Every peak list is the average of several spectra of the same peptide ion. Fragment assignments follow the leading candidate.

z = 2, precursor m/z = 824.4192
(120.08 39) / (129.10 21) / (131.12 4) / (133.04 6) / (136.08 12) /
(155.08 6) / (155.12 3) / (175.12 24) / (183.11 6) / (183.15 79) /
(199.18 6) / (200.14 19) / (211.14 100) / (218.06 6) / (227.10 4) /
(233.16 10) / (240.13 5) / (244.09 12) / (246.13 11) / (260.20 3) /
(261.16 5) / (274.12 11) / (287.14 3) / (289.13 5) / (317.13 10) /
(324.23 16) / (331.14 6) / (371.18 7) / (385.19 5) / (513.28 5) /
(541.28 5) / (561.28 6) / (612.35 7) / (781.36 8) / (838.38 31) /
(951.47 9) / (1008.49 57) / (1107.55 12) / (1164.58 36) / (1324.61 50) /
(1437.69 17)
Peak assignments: {"b(2)": 211.14, "a(2)": 183.15, "y(9)": 1008.49, "y(12)": 1324.61, "y(11)": 1164.58, "y(7)": 838.38, "y(1)": 175.12, "y(13)": 1437.69, "b(3)": 324.23, "immonium Y": 136.08, "y(10)": 1107.55, "int. IC(+57.02)-CO": 246.13, "int. IC(+57.02)": 274.12, "int. C(+57.02)GV": 317.13, "y(8)": 951.47, "y(6)": 781.36, "y(4)": 561.28, "int. C(+57.02)G": 218.06, "immonium C(cam)": 133.04, "int. IC(+57.02)G": 331.14, "a(5)": 513.28, "b(5)": 541.28, "y(2)-NH3": 287.14}
Match: PLIC(+57.02)GVGLGGYWAER (prob. 99%)
Formula: C75H114N20O20S; Protein's organism: Escherichia coli; Residues the ladder does not order: P1-L2, G10-Y11, W12-E14

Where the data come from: The analysed material came from Escherichia coli. Precursors were fragmented using HCD.